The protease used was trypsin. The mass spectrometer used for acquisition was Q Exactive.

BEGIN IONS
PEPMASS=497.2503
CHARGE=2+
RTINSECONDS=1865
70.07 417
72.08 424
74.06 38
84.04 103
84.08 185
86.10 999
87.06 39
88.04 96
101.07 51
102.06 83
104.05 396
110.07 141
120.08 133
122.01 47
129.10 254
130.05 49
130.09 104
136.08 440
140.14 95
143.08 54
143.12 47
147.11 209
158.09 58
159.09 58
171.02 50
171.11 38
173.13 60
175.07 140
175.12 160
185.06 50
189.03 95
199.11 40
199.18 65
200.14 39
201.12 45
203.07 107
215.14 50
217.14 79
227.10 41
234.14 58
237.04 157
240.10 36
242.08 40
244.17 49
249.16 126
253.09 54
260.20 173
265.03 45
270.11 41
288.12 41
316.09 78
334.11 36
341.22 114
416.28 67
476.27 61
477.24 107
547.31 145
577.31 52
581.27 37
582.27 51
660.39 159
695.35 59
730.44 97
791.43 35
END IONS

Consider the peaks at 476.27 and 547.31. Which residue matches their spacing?
The difference is 71.04, which corresponds to alanine (A), residue mass 71.04.

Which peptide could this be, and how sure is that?
DSMLASELK (99%)

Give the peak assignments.
86.10 → imm(L/I)
104.05 → imm(M)
129.10 → y1-H2O
147.11 → y1
84.08 → imm(K-NH3)
260.20 → y2
660.39 → y6
547.31 → y5
175.07 → a2
203.07 → b2
130.09 → y1-NH3
84.04 → imm(E-H2O)
88.04 → a1
102.06 → imm(E)
316.09 → b3-H2O
476.27 → y4
185.06 → b2-H2O
270.11 → internal-ASE-H2O
288.12 → internal-ASE
334.11 → b3
791.43 → y7

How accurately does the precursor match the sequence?
The m/z calculates to 497.2497, so the error is +1.2 ppm.

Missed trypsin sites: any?
No.

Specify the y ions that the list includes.
y1, y2, y4, y5, y6 and y7.

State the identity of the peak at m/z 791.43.
At m/z 791.43 the ion is y7, which denotes the last 7 residues (MLASELK), charge 1+.